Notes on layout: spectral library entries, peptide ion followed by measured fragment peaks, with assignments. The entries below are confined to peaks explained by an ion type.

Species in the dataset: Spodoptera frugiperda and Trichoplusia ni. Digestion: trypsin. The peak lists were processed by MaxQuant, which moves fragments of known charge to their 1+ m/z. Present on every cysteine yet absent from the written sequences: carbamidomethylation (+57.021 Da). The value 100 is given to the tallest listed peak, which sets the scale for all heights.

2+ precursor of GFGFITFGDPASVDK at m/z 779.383
120.081=45 <immonium F>
129.102=11 <y1-18>
147.113=11 <y1>
177.103=27 <a2>
262.118=45 <b3>
448.242=18 <y4>
616.327=100 <y6>
788.371=13 <y8>
935.451=48 <y9>
1036.492=96 <y10>
1149.569=30 <y11>
Conf.: high, 99%

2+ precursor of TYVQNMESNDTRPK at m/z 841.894
228.134=14 <internal-VQ>
237.123=100 <a2>
265.119=89 <b2>
364.186=11 <b3>
501.315=38 <y4>
737.326=7 <b6>
817.415=32 <y7>
946.461=53 <y8>
1077.503=24 <y9>
1191.548=98 <y10>
1302.577=32 <y11-17>
1319.594=66 <y11>
1418.675=40 <y12>
Conf.: high, 99%

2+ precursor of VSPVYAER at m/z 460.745
157.097=2 <internal-SP-28>
159.113=14 <a2>
169.134=32 <internal-PV-28>
175.119=10 <y1>
185.093=2 <internal-SP>
187.108=10 <b2>
197.129=15 <internal-PV>
266.151=2 <b3-18>
304.161=2 <y2>
360.192=2 <internal-PVY>
375.199=10 <y3>
411.213=3 <y7^2>
431.230=2 <internal-PVYA>
520.248=2 <y4-18>
521.234=2 <y4-17>
538.262=88 <y4>
637.331=41 <y5>
717.355=2 <y6-17>
734.384=100 <y6>
821.415=11 <y7>
Conf.: high, 99%